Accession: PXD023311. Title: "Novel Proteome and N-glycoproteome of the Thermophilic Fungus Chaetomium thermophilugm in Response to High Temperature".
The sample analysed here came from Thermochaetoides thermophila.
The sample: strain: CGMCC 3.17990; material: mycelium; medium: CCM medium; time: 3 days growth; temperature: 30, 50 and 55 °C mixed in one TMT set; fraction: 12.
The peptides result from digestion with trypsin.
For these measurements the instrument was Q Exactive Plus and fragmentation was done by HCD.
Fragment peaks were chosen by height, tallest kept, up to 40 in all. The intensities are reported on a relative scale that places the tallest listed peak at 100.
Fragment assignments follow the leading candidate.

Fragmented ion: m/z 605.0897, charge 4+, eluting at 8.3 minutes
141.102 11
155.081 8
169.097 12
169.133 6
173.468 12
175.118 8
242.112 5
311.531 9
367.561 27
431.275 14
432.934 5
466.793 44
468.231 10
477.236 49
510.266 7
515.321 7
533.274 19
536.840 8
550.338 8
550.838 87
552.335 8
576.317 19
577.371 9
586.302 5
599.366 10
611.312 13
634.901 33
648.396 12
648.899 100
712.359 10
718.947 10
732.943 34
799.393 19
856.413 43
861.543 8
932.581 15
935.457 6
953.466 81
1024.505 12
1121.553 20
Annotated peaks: y(1) +R at 175.118, y(4) +TYA at 510.266, y(5) +T at 611.312, y(6) +T at 712.359, y(7) +S at 799.393, y(8) +G at 856.413, y(9) +P at 953.466, y(9)^2 at 477.236, y(10) +A at 1024.505, y(11) +P at 1121.553, b(3) +[TMT6plex]-K[TMT6plex]HH at 861.543, b(3)^2 at 431.275, b(4) +A at 932.581, b(4)^2 at 466.793, b(4)^3 at 311.531, b(5)^2 +P at 515.321, b(6)^2 +A at 550.838, b(6)^3 at 367.561, b(7)^2 +P at 599.366, b(8)^2 +V at 648.899, b(8)^3 at 432.934, b(10)^2 +PA at 732.943, y(9)-18 at 935.457, y(9)-18^2 at 468.231, AP-28 internal at 141.102, PG internal at 155.081, AP internal at 169.097, PGS internal at 242.112
Proposed peptide: [TMT6plex]-K[TMT6plex]HHAPAPVPAPGSTTTYAR, 99%
Theoretical neutral mass: 2416.3381 Da
Explained intensity: 82%
Cleavages seen: 14 of 18
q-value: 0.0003
From protein: Ubiquitin-like modifier-activating enzyme ATG7 (CTHT_0052280, G0SDM2)
Residues: 578-596
Measured neutral mass: 2416.330 Da